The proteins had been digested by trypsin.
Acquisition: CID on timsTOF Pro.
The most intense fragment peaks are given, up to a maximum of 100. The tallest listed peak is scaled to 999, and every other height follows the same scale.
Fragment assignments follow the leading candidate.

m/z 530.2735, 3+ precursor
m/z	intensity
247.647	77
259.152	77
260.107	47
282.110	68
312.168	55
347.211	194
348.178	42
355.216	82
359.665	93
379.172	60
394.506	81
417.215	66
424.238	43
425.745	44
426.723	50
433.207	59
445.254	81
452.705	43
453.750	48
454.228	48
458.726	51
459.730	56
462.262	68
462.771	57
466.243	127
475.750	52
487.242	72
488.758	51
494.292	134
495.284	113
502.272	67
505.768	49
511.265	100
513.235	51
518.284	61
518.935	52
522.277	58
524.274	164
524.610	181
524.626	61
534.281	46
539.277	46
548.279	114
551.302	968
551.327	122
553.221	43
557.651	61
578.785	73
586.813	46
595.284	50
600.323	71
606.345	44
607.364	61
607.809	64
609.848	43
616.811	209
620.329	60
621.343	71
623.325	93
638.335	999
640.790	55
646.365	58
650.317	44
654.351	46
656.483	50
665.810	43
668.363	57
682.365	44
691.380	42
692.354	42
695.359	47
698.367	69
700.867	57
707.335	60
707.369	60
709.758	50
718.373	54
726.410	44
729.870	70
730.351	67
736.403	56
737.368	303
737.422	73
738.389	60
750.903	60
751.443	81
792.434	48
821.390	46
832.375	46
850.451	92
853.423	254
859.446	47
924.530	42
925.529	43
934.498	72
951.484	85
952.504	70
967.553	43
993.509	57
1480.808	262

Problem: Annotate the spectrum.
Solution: y6 at 638.335, y5 at 551.302, y8 at 853.423, y11++ at 616.811, y3 at 347.211, parent-NH3+++ at 524.610, parent-H2O+++ at 524.274, b10++ at 548.279, b9-NH3++ at 511.265, b7 at 850.451, b8 at 951.484, b4++ at 247.647, y13-NH3++ at 729.870, b7-NH3++ at 417.215, y11-H2O++ at 607.809, b5 at 607.364, y6-H2O at 620.329, b6 at 736.403, y5-NH3 at 534.281, b10-H2O++ at 539.277, y12-NH3++ at 665.810

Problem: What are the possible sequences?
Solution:
* LKDHIENTSGFATR (secure)

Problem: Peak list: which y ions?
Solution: y3, y5, y6, y8 and y11.

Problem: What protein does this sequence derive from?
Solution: DEAD-box ATP-dependent RNA helicase 26 (RH26, Q9FNM7), residues 521 to 534; it is shared, with other genes numbering 2.

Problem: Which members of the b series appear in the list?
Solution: b4, b5, b6, b7, b8 and b10.

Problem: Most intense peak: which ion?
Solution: The identity of the m/z 638.335 peak is y6: the last 6 residues (SGFATR), charge 1+.